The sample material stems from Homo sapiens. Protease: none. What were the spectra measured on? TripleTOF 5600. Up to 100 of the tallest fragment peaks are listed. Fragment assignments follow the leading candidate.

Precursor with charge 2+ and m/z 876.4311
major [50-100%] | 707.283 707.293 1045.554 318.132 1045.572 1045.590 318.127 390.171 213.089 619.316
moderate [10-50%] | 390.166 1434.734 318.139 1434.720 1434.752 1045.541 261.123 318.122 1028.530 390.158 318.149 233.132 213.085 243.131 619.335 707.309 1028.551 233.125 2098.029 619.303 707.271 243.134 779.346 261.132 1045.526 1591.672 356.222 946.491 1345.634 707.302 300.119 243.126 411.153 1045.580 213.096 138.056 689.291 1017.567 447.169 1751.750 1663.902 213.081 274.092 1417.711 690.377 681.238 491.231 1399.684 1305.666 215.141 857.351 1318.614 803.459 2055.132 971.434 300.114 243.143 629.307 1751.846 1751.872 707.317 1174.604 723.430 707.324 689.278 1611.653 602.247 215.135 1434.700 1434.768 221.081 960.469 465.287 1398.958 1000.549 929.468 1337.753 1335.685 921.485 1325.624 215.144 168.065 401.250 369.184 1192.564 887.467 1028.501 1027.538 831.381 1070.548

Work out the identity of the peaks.
y2 +DS at 221.081 | y3 +P at 318.132 | y4 +E at 447.169 | y6 +PY at 707.293 | y11 at 1325.624 | b2 +IE at 243.134 | b3 +I at 356.222 | b8 at 946.491 | b9 +V at 1045.572 | b11 +PY at 1305.666 | b12 +E at 1434.720 | y3-H2O at 300.119 | y6-H2O at 689.278 | b8-NH3 at 929.468 | b9-H2O at 1027.538 | b9-NH3 at 1028.551 | b12-NH3 at 1417.711 | a2 at 215.141 | precursor at 1751.846 | internal-PYE at 390.166 | internal-PYEPD at 602.247

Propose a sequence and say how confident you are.
1. IEIAKNYNVPYEPDS (near certain, 99%)